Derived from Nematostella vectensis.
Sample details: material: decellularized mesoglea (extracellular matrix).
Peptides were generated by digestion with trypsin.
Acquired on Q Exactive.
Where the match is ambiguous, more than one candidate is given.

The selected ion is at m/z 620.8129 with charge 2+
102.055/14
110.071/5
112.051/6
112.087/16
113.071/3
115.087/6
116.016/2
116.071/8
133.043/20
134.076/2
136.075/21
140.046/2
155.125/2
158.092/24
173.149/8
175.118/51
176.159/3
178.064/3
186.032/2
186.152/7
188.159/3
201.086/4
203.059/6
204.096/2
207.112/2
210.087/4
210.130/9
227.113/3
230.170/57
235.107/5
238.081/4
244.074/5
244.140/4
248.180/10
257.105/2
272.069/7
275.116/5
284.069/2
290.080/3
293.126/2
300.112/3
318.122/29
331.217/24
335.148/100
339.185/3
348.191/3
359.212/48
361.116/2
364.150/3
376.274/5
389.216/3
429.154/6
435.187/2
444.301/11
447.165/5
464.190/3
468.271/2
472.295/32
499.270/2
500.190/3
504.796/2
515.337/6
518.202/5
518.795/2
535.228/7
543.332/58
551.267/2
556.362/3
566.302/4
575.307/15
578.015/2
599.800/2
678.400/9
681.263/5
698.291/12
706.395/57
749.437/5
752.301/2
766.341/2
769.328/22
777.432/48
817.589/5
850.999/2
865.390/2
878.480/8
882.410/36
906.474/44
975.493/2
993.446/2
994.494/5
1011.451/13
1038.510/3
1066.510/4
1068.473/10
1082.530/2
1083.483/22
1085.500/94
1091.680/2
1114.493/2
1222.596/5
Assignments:
y1 175.118
y2 335.148
y3 464.190
y4 535.228
y5 698.291
y6 769.328
y7 882.410
b1 359.212
b2 472.295
b3 543.332
b4 706.395
b5 777.432
b6 906.474
b7 1066.510
y1-NH3 158.092
y2-NH3 318.122
y3-NH3 447.165
y4-NH3 518.202
y5-NH3 681.263
y6-NH3 752.301
y7-NH3 865.390
a1 331.217
a2 444.301
a3 515.337
a4 678.400
a5 749.437
a6 878.480
a7 1038.510
internal AE 201.086
internal AY-CO 207.112
internal AY 235.107
internal EC[Carbamidomethyl]-H2O 272.069
internal EC[Carbamidomethyl] 290.080
internal LAY 348.191
internal AEC[Carbamidomethyl] 361.116
internal YAE 364.150
internal AYAE 435.187
imm. E 102.055
imm. R-NH3 112.087
imm. C(cam) 133.043
imm. Y 136.075
tag ion 230.170
ID: [TMT6plex]-ELAYAEC[Carbamidomethyl]R
ID confidence: 99%
Modifications: a TMT 6/10/11-plex tag on the N-terminus and carbamidomethylation on C7; Formula: C50[13C]4H86N13[15N]O17S; Calculated monoisotopic mass: 1239.6121 Da; Backbone bonds with an ion: 7 of 7; Neutral mass: 1239.611 Da; Order not shown by the fragments: none